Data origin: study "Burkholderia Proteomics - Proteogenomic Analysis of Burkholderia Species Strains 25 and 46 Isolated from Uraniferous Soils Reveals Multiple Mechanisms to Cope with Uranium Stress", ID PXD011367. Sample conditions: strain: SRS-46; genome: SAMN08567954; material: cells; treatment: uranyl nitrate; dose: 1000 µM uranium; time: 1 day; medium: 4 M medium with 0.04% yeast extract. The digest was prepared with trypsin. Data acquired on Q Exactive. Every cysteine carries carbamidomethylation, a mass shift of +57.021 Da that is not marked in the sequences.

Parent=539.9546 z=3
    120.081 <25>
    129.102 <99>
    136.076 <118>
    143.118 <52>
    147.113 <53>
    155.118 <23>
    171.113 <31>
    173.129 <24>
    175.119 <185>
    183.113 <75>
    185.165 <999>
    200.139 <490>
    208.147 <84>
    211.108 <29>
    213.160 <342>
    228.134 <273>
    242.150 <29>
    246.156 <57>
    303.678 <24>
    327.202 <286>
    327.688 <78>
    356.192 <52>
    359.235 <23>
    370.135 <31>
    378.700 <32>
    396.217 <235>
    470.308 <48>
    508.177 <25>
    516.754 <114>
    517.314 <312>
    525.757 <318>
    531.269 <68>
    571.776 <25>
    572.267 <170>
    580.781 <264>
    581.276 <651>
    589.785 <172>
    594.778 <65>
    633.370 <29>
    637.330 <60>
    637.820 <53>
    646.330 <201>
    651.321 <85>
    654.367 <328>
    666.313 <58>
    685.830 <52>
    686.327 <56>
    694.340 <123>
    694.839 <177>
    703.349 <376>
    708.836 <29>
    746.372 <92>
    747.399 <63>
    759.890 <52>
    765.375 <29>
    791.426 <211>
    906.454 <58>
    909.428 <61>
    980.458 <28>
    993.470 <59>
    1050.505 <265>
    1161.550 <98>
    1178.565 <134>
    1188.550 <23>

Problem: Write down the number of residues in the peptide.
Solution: It contains 15 residues.

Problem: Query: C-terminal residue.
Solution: That is arginine (R).

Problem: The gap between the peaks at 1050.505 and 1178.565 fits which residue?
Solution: The step is 128.060; glutamine (Q) has residue mass 128.059 and matches it.

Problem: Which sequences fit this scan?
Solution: VINIQGSDHHGTIAR
Confidence: 0.99

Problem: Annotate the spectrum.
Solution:
| m/z | ion |
|---|---|
| 175.119 | y1 |
| 185.165 | a2 |
| 200.139 | internal-IN-CO |
| 213.160 | b2 |
| 228.134 | internal-IN |
| 242.150 | internal-IQ |
| 246.156 | y2 |
| 327.202 | b3 |
| 327.688 | y6++ |
| 356.192 | internal-NIQ |
| 396.217 | y7++ |
| 516.754 | y10-H2O++ |
| 517.314 | y5 |
| 525.757 | y10++ |
| 580.781 | y11-H2O++ |
| 581.276 | y11-NH3++ |
| 589.785 | y11++ |
| 637.820 | y12-NH3++ |
| 646.330 | y12++ |
| 654.367 | y6 |
| 694.340 | y13-H2O++ |
| 694.839 | y13-NH3++ |
| 703.349 | y13++ |
| 759.890 | y14++ |
| 791.426 | y7 |
| 906.454 | y8 |
| 1050.505 | y10 |
| 1178.565 | y11 |

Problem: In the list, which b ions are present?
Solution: b2 and b3.

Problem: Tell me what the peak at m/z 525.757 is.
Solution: That peak, m/z 525.757, is y10++: the last 10 residues (GSDHHGTIAR), charge 2+.

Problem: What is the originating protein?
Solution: Arginine--tRNA ligase (argS, A0AA88ZAW1, Burkholderia cepacia), residues 347 to 361 (shared; other genes: 1).